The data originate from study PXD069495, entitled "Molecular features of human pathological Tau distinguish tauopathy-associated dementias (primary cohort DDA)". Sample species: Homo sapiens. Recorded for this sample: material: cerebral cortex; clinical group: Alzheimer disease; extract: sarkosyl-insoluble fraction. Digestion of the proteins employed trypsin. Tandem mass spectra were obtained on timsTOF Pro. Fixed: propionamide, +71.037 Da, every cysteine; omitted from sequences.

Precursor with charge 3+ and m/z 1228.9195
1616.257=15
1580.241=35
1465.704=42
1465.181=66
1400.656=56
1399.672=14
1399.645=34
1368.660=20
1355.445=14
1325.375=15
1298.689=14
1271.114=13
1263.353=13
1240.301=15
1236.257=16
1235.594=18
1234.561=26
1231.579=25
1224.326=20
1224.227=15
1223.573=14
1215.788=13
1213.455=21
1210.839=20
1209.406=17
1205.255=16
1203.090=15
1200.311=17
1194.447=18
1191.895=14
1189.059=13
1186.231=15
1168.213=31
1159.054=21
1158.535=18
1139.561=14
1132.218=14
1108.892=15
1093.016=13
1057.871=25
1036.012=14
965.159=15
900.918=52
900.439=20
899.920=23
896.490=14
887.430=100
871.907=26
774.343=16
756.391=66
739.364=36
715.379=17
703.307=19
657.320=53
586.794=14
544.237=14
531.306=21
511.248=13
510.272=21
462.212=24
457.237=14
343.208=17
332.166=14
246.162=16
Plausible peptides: {"IAGTNAEVMPAQWEFQIGPCEGISMGDHLWVAR": "probable"}
Modified residues: only the fixed ones | Calculated mass: 3683.7323 Da | Precursor error: +1.2 ppm | Intensity explained: 32% | Cleavages seen: 8 of 32 | Protein match: Glutamine synthetase (GLUL, P15104) | Protein's organism: Homo sapiens | Residues whose order the peaks leave open: I1-N5, A6-E7, P10-W13, E14-I17, G18-G26, D27-L29, W30-R33
Peak labels:
1616.257=15 [unknown]
1580.241=35 [unknown]
1465.704=42 [unknown]
1465.181=66 [y25++]
1400.656=56 [unknown]
1399.672=14 [y24++]
1399.645=34 [unknown]
1368.660=20 [unknown]
1355.445=14 [unknown]
1325.375=15 [unknown]
1298.689=14 [unknown]
1271.114=13 [unknown]
1263.353=13 [unknown]
1240.301=15 [unknown]
1236.257=16 [unknown]
1235.594=18 [unknown]
1234.561=26 [unknown]
1231.579=25 [unknown]
1224.326=20 [unknown]
1224.227=15 [unknown]
1223.573=14 [unknown]
1215.788=13 [unknown]
1213.455=21 [unknown]
1210.839=20 [unknown]
1209.406=17 [unknown]
1205.255=16 [unknown]
1203.090=15 [unknown]
1200.311=17 [unknown]
1194.447=18 [unknown]
1191.895=14 [unknown]
1189.059=13 [unknown]
1186.231=15 [unknown]
1168.213=31 [unknown]
1159.054=21 [unknown]
1158.535=18 [y20++]
1139.561=14 [unknown]
1132.218=14 [unknown]
1108.892=15 [unknown]
1093.016=13 [unknown]
1057.871=25 [unknown]
1036.012=14 [unknown]
965.159=15 [unknown]
900.918=52 [unknown]
900.439=20 [unknown]
899.920=23 [y16++]
896.490=14 [y7+]
887.430=100 [b9+]
871.907=26 [unknown]
774.343=16 [unknown]
756.391=66 [b8+]
739.364=36 [b8-NH3+]
715.379=17 [unknown]
703.307=19 [unknown]
657.320=53 [b7+]
586.794=14 [unknown]
544.237=14 [unknown]
531.306=21 [y4+]
511.248=13 [b6-NH3+]
510.272=21 [b6-H2O+]
462.212=24 [unknown]
457.237=14 [b5+]
343.208=17 [unknown]
332.166=14 [internal ISM]
246.162=16 [unknown]